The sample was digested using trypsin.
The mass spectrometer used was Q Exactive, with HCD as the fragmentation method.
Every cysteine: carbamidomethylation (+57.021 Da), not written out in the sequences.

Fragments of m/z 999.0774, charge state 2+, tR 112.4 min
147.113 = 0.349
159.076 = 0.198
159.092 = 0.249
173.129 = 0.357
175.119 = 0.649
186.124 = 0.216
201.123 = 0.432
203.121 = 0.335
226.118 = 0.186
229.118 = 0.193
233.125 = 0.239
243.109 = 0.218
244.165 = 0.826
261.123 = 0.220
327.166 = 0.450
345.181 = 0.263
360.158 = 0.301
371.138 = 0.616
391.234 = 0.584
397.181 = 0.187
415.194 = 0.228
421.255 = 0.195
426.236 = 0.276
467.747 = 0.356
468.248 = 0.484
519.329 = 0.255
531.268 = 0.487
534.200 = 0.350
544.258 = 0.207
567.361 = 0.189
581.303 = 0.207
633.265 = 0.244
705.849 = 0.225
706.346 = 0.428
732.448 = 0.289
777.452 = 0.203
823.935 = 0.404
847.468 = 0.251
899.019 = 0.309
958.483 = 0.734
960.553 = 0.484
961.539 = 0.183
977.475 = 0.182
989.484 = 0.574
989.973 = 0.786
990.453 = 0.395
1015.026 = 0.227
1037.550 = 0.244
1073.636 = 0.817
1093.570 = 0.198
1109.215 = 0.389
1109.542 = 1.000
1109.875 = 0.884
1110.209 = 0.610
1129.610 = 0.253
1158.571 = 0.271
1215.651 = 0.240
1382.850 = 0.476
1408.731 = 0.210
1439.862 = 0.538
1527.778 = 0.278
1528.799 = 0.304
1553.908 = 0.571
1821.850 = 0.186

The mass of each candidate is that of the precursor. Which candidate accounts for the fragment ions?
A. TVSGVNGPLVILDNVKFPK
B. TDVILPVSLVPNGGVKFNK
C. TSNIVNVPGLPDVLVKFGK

Option A. Ion types: b and y; matched: 15 for A, 1 for B and 1 for C.

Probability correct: 0.99
Matched peaks: {"244.165": "y(2)", "1073.636": "y(9)", "391.234": "y(3)", "1553.908": "y(14)", "1439.862": "y(13)", "960.553": "y(8)", "1382.850": "y(12)", "327.166": "b(4)-H2O", "201.123": "b(2)", "173.129": "a(2)", "147.113": "y(1)", "899.019": "y(17)^2", "732.448": "y(6)", "426.236": "b(5)-H2O", "345.181": "b(4)", "519.329": "y(4)", "847.468": "y(7)", "777.452": "y(14)^2"}